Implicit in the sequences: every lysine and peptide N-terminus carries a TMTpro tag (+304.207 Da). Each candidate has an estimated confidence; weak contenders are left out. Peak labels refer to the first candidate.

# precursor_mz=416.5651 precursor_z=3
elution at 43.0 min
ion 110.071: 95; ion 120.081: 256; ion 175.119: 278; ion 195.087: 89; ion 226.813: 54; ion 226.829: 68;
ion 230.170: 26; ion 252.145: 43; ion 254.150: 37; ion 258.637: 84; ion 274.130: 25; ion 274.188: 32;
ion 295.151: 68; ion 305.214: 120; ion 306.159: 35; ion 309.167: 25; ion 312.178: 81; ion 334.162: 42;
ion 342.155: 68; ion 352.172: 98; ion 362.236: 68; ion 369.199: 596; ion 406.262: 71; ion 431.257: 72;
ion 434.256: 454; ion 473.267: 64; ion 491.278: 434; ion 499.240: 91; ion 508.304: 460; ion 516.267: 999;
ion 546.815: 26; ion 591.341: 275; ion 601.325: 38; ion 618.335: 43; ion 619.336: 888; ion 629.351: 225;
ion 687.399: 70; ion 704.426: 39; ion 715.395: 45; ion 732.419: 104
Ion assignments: 110.071 is imm. H, 120.081 is imm. F, 175.119 is y1, 195.087 is int GH, 258.637 is y4++, 295.151 is y2-NH3, 305.214 is tag ion, 312.178 is y2, 342.155 is int FGH, 352.172 is y3-NH3, 369.199 is y3, 406.262 is a1, 434.256 is b1, 473.267 is b2-H2O, 491.278 is b2, 499.240 is y4-NH3, 516.267 is y4, 591.341 is a3, 601.325 is b3-H2O, 619.336 is b3, 629.351 is y5, 704.426 is a4, 715.395 is b4-NH3, 732.419 is b4
ID: EGQIFGHR [99%]
Calculated mass: 1246.6743 Da; Explained intensity: 83%; From protein: Crp/Fnr family transcriptional regulator (Bd1300, Q6MNF7); Location: 58-65

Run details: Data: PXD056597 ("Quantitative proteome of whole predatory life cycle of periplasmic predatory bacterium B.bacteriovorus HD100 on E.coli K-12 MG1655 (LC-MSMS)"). Derived from Bdellovibrio bacteriovorus HD100. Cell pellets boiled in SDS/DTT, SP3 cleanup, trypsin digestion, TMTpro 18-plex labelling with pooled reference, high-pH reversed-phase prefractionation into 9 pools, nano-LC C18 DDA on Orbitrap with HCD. Sample details: strain: HD100 and K-12 MG1655; material: cell pellet; genotype: wild type; medium: Ca/HEPES buffer. Peptides were produced with trypsin as the protease. The mass spectrometer used for acquisition was Orbitrap Fusion Lumos.